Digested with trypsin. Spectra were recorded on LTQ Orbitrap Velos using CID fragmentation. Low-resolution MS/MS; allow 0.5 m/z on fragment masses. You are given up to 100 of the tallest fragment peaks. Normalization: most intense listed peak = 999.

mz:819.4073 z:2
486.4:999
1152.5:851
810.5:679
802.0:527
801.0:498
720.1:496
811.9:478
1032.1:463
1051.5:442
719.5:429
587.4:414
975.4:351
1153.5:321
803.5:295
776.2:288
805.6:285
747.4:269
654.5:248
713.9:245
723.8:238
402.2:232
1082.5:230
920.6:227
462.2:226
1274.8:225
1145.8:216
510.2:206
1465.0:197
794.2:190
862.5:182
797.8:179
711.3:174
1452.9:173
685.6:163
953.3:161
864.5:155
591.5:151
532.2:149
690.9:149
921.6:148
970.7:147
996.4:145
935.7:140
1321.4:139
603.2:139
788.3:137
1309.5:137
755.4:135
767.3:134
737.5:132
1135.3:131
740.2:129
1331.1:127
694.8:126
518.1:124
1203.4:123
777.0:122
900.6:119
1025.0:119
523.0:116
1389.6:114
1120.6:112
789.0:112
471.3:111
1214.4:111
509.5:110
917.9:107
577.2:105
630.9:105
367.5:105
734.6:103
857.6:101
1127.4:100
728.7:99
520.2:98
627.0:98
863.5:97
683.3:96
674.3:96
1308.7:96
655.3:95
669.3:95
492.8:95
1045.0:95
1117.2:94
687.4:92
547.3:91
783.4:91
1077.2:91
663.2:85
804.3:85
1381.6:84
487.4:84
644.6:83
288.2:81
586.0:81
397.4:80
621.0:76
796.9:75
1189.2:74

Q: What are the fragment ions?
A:
486.4  y4
587.4  y5 +T
734.6  y6 +F
862.5  y7 +Q
975.4  y8 +L
1145.8  y10 +LG
1274.8  y11 +E
1389.6  y12 +D
663.2  b6
776.2  b7 +L
1051.5  b9 +QF
1152.5  b10 +T
810.5  p-H2O(2+)
487.4  y4 M+1
777.0  b7 M+1
863.5  y7 M+1
1153.5  b10 M+1

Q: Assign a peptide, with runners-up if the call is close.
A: M[Oxidation]TDELGLQFTPELK, 0.99

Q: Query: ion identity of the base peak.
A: m/z: 486.4 | Ion: y4 | Description: the last 4 residues (PELK), charge 1+

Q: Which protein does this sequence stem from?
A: glycerophosphodiester phosphodiesterase (BN1723_001345, A0A0G4NNN9), residues 459 to 472 (shared; other genes: 4).